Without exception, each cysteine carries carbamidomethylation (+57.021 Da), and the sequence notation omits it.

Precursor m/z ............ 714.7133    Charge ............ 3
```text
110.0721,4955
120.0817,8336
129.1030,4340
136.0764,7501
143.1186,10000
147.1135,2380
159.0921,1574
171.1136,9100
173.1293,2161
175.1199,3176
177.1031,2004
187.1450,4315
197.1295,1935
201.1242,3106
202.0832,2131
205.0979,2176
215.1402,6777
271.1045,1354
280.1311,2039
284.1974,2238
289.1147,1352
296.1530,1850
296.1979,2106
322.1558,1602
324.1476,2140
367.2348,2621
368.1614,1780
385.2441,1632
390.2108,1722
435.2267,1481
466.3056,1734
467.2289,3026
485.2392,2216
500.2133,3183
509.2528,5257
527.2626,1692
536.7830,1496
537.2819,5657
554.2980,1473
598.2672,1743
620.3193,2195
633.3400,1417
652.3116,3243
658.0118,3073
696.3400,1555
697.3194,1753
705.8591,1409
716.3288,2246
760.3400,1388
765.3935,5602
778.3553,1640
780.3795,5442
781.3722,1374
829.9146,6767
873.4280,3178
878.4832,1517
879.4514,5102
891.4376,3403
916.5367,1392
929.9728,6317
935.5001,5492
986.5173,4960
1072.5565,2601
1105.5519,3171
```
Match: no peptide assigned
Observed mass: 2141.118 Da

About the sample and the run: Sampled organism(s): Homo sapiens. For digestion, trypsin was used. Tandem mass spectra were obtained on Q Exactive by means of HCD fragmentation.